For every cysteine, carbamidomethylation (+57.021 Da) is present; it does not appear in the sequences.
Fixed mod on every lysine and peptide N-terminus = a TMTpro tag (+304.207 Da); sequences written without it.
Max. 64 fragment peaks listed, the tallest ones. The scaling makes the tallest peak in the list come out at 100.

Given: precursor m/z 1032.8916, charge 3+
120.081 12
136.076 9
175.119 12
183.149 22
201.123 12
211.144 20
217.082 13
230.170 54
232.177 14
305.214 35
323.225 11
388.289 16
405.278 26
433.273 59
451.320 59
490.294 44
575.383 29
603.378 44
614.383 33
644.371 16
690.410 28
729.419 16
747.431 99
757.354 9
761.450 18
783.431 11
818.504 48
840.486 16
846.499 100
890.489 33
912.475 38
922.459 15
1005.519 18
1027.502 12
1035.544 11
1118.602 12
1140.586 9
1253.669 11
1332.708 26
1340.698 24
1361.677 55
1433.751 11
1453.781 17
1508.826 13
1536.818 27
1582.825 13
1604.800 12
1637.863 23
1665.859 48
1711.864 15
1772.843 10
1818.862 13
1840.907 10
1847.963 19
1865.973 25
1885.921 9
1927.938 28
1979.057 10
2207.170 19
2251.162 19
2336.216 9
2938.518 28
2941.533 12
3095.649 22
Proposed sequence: no confident match
Observed mass: 3095.653 Da

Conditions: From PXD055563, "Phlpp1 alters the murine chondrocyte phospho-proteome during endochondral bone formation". Derived from Mus musculus. Sample details: material: chondrocytes; extract: total protein (unenriched); fraction: 03. The digestion used trypsin. The instrument used was Orbitrap Fusion Lumos.